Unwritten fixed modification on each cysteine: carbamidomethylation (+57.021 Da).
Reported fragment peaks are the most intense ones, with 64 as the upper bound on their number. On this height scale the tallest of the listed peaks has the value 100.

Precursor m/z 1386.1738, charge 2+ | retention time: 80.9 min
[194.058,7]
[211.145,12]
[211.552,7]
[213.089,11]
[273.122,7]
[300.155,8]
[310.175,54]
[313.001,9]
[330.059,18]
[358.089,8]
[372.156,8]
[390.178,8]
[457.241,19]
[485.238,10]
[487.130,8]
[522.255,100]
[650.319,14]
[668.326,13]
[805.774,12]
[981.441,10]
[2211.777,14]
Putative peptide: ASNIGEIAAAGADMFVAGSAIFGQPDYK
Match probability: 0.60
Assigned peaks: 213.089 (internal PD) | 273.122 (b3) | 300.155 (internal IGE) | 310.175 (y2) | 522.255 (y4) | 650.319 (y5) | 668.326 (b7-NH3)

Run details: Phosphopeptide enrichment by HAMMOC; proteomics LC-MS/MS processed with MaxQuant. Enzymatic digestion was performed using trypsin.